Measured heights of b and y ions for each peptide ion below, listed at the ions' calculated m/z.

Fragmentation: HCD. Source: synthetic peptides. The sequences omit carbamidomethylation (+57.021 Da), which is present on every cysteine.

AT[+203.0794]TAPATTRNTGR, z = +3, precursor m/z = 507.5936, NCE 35
1145.602		5 "y11"
1044.554		5 "y10"
973.517		34 "y9"
876.465		4 "y8"
704.380		2 "y6"
603.332		2 "y5"
573.305		68 "y11++"
522.781		42 "y10++"
487.262		100 "y9++"
447.231		14 "y4"
438.736		5 "y8++"
403.217		6 "y7++"
352.694		4 "y6++"
333.188		8 "y3"
232.140		6 "y2"
175.119		27 "y1"

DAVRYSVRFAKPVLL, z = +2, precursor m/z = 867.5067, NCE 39
1292.772		31 "y11"
1165.611		100 "b10"
1129.709		12 "y10"
1094.574		4 "b9"
809.993		96 "y14++"
801.959		18 "b14++"
791.405		14 "b7"
745.417		20 "b13++"
724.940		8 "y12++"
695.883		10 "b12++"
692.336		10 "b6"
647.357		53 "b11++"
583.309		6 "b10++"
547.791		6 "b9++"
474.257		29 "b8++"
442.241		31 "b4"
441.307		22 "y4"
286.140		24 "b3"
245.186		43 "y2"
187.071		57 "b2"
132.102		4 "y1"

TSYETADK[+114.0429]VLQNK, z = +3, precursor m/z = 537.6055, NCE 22
1130.616		1 "y9"
1109.511		1 "b9"
1010.443		2 "b8"
958.532		2 "y7"
843.505		1 "y6"
768.305		3 "b7"
755.381		25 "y12++"
711.865		100 "y11++"
653.278		1 "b6"
630.333		15 "y10++"
601.367		10 "y5"
582.241		1 "b5"
565.812		12 "y9++"
555.259		3 "b9++"
515.288		4 "y8++"
505.725		3 "b8++"
502.298		19 "y4"
481.193		3 "b4"
479.769		3 "y7++"
422.256		4 "y6++"
389.214		7 "y3"
261.156		6 "y2"
189.087		24 "b2"
147.113		2 "y1"

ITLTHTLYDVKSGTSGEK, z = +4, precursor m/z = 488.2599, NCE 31
1384.695		4 "y13"
1283.648		4 "y12"
1170.564		5 "y11"
1007.500		5 "y10"
892.473		6 "y9"
811.905		19 "y15++"
793.405		22 "y8"
761.381		14 "y14++"
692.851		20 "y13++"
665.310		100 "y7"
642.328		7 "y12++"
612.983		15 "y17+++"
601.976		1 "b17+++"
585.786		10 "y11++"
579.300		12 "y16+++"
578.278		17 "y6"
566.330		1 "b5"
558.961		2 "b16+++"
541.606		18 "y15+++"
521.257		6 "y5"
507.923		10 "y14+++"
504.254		5 "y10++"
446.740		45 "y9++"
420.209		5 "y4"
397.206		25 "y8++"
334.192		4 "b6++"
333.177		6 "y3"
276.155		2 "y2"
215.139		54 "b2"
147.113		13 "y1"

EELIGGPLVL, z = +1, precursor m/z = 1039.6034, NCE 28
908.509		57 "b9"
809.440		45 "b8"
696.356		24 "b7"
668.434		18 "y7"
599.304		19 "b6"
555.350		30 "y6"
542.282		9 "b5"
498.329		39 "y5"
485.261		10 "b4"
441.307		100 "y4"
372.177		35 "b3"
259.092		15 "b2"
231.170		12 "y2"

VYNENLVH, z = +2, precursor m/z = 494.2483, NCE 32
888.421		34 "y7"
733.352		6 "b6"
725.358		75 "y6"
620.267		2 "b5"
611.315		17 "y5"
482.272		17 "y4"
444.714		4 "y7++"
377.182		3 "b3"
368.229		11 "y3"
263.139		23 "b2"
255.145		49 "y2"
156.077		100 "y1"

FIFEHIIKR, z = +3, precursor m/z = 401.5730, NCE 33
942.552		6 "y7"
795.484		23 "y6"
666.441		48 "y5"
529.382		77 "y4"
528.322		12 "y8++"
471.780		56 "y7++"
416.298		64 "y3"
398.245		18 "y6++"
333.724		100 "y5++"
303.214		15 "y2"
261.160		10 "b2"
175.119		40 "y1"

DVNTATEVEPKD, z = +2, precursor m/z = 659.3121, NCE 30
1103.521		35 "y10"
989.479		26 "y9"
888.431		41 "y8"
817.394		61 "y7"
716.346		20 "y6"
587.304		11 "y5"
488.235		22 "y4"
430.193		15 "b4"
359.193		100 "y3"
329.146		13 "b3"
262.140		9 "y2"
215.103		42 "b2"

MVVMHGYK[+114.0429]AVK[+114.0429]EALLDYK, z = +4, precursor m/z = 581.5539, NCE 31
1192.657		4 "y9"
1093.589		17 "y8"
997.512		9 "y15++"
931.992		18 "y14++"
893.461		10 "b14++"
863.462		17 "y13++"
851.451		42 "y7"
836.919		4 "b13++"
834.951		10 "y12++"
753.420		6 "y11++"
736.879		4 "b11++"
731.389		39 "y17+++"
722.408		39 "y6"
698.366		59 "y16+++"
665.344		17 "y15+++"
651.371		29 "y5"
632.351		6 "y10++"
621.664		21 "y14+++"
615.810		3 "b10++"
596.832		9 "y9++"
575.977		3 "y13+++"
558.281		4 "b13+++"
547.298		17 "y8++"
538.287		29 "y4"
425.203		23 "y3"
330.185		7 "b3"
310.176		100 "y2"
231.116		43 "b2"
147.113		28 "y1"

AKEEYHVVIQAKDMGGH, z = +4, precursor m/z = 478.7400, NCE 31
1069.568		3 "b9"
1055.530		2 "y10"
956.462		7 "y9"
857.415		3 "b7"
843.378		6 "y8"
758.347		12 "b6"
727.864		3 "y13++"
715.319		15 "y7"
646.332		6 "y12++"
644.282		11 "y6"
634.835		1 "b11++"
621.288		3 "b5"
614.305		7 "y16+++"
599.317		6 "b10++"
577.803		19 "y11++"
571.607		38 "y15+++"
535.287		7 "b9++"
528.593		4 "y14+++"
528.269		23 "y10++"
516.187		38 "y5"
504.600		3 "b13+++"
485.578		15 "y13+++"
478.735		100 "y9++"
458.225		3 "b4"
431.224		14 "y12+++"
429.211		11 "b7++"
422.193		8 "y8++"
401.160		21 "y4"
379.677		21 "b6++"
358.163		5 "y7++"
329.182		3 "b3"
322.645		6 "y6++"
270.120		15 "y3"
213.098		8 "y2"
200.139		17 "b2"
156.077		50 "y1"

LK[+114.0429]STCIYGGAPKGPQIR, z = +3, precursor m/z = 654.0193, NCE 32
1416.742		3 "y13"
1256.711		11 "y12"
1165.567		3 "b10"
1143.627		47 "y11"
1094.530		3 "b9"
980.564		60 "y10"
923.983		11 "y16++"
923.542		16 "y9"
866.521		7 "y8"
817.424		9 "b6"
802.914		100 "y15++"
795.484		84 "y7"
759.398		25 "y14++"
708.874		16 "y13++"
704.340		14 "b5"
698.431		10 "y6"
628.859		11 "y12++"
572.317		24 "y11++"
570.336		37 "y5"
513.314		8 "y4"
490.785		15 "y10++"
443.261		6 "b3"
433.764		4 "y8++"
409.215		2 "b6++"
398.245		23 "y7++"
356.229		12 "b2"
349.719		3 "y6++"
175.119		9 "y1"

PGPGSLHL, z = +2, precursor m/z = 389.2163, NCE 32
680.373		62 "y7"
623.351		35 "y6"
526.298		37 "y5"
509.272		7 "b6"
469.277		9 "y4"
382.245		10 "y3"
323.669		4 "b7++"
312.179		33 "y6++"
309.156		10 "b4"
269.161		100 "y2"
155.081		43 "b2"
132.102		17 "y1"

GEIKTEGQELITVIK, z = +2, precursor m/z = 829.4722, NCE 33
1398.747		13 "b13"
1358.789		21 "y12"
1299.679		12 "b12"
1230.694		95 "y11"
1198.631		17 "b11"
1129.646		42 "y10"
1085.547		37 "b10"
1000.604		48 "y9"
972.463		49 "b9"
943.582		6 "y8"
843.421		15 "b8"
815.524		15 "y7"
736.440		27 "y13++"
715.362		6 "b7"
686.481		14 "y6"
679.898		71 "y12++"
650.343		24 "b12++"
599.819		6 "b11++"
573.397		26 "y5"
543.277		22 "b10++"
529.298		50 "b5"
486.735		30 "b9++"
460.313		98 "y4"
428.250		11 "b4"
422.214		6 "b8++"
359.265		34 "y3"
300.155		26 "b3"
260.197		100 "y2"
187.071		64 "b2"
147.113		91 "y1"